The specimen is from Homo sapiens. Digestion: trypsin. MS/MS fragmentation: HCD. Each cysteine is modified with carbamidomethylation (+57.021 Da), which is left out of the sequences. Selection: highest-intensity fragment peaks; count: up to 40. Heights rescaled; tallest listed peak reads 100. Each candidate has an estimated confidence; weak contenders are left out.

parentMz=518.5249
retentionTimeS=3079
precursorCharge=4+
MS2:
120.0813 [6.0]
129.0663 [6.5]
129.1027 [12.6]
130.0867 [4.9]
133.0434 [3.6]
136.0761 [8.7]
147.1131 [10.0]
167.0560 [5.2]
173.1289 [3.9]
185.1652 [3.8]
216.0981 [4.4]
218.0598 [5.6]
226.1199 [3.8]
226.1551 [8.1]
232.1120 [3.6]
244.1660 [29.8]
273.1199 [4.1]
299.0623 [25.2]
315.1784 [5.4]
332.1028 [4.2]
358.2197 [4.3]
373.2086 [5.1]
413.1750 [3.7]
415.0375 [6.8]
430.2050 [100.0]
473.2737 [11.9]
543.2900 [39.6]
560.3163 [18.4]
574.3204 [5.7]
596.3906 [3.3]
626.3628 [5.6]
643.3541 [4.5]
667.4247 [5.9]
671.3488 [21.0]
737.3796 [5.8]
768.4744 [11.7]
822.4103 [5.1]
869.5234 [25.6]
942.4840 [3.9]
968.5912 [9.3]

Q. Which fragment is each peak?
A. {"y1": 147.11, "y2": 244.17, "y5": 596.39, "y6": 667.42, "y7": 768.47, "y8": 869.52, "y9": 968.59, "b3": 315.18, "b4": 430.21, "b5": 543.29, "b6": 671.35, "y1-18": 129.10, "y1-17": 130.09, "y2-18": 226.16, "b4-17": 413.18, "a6": 643.35, "internal TN": 216.10, "internal GC": 218.06, "internal TNG": 273.12, "internal NGC": 332.10, "internal VTTA": 373.21, "Imm-C(cam)": 133.04}

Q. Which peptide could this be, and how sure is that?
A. RSADLQTNGCVTTARPVPK (99%)

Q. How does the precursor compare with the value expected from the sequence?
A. Referenced to the computed m/z of 518.5233, the error is +3.1 ppm.

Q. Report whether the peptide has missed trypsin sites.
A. 1; cleavage was missed after R1.

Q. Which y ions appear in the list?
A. y1, y2, y5, y6, y7, y8 and y9.